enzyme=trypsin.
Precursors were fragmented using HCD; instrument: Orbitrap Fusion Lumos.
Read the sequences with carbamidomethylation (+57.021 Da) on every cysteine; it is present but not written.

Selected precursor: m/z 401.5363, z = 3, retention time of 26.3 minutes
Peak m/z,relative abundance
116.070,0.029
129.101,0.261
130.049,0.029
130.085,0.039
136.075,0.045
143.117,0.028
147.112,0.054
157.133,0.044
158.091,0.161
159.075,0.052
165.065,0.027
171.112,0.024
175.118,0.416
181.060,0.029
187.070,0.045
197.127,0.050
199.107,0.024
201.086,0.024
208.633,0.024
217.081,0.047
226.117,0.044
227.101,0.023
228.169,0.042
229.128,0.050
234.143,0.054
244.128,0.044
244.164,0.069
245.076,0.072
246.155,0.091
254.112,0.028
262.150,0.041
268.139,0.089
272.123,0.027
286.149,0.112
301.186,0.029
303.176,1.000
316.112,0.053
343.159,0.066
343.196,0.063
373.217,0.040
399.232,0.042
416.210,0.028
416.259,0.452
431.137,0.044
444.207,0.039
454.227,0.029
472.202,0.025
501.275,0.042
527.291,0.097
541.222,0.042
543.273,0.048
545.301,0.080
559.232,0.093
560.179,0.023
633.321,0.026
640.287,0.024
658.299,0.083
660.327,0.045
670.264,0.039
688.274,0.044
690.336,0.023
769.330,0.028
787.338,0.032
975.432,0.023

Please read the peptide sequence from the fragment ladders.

The 3+ precursor ion, m/z 401.5363, has neutral mass 1201.587 Da.

The y series goes from the C-terminus, and its starting value is water plus a proton (19.018):
y1 175.118: +156.100 = R
y2 246.155: +71.037 = A
y3 303.176: +57.021 = G
y4 416.259: +113.083 = L/I
y5 545.301: +129.042 = perhaps E
y6 660.327: +115.026 = D
y ion 975.432: +315.105 = tentatively E + W, order unknown
Subtracting the last y ion from MH+: 227.16 = tentatively K + V, order unknown

b series | from N-terminus | start H+ (1.007):
b2 228.169: +227.162 = tentatively K + V, order unknown
b3 343.196: +115.027 = D
b5 543.273: +200.077 = tentatively A + E, order unknown
b6 658.299: +115.026 = D
b7 787.338: +129.039 = perhaps E

Sequence with mass gaps: {227.162}D{200.077}D{129.039}LGAR. Read L as L or I.

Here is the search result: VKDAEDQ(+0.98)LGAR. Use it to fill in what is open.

VK weighs 227.163, for the gap of 227.162.
AE weighs 200.080, for the gap of 200.077.
Q(+0.98) weighs 129.043, for the gap of 129.039.
Peptide mass: 1201.594 Da (calculated).

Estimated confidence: 0.95
Peak assignments:
175.118: y1
246.155: y2
303.176: y3
416.259: y4
208.633: y4(2+)
545.301: y5
660.327: y6
975.432: y9
228.169: b2
343.196: b3
543.273: b5
658.299: b6
787.338: b7
158.091: y1-17
229.128: y2-17
286.149: y3-17
399.232: y4-17
199.107: b4-17(2+)
640.287: b6-18
769.330: b7-18
143.117: internal-LG-28
159.075: internal-DA-28
171.112: internal-LG
187.070: internal-DA
201.086: internal-AE
217.081: internal-ED-28
244.128: internal-KD
245.076: internal-ED
316.112: internal-DAE
431.137: internal-DAED
444.207: internal-KDAE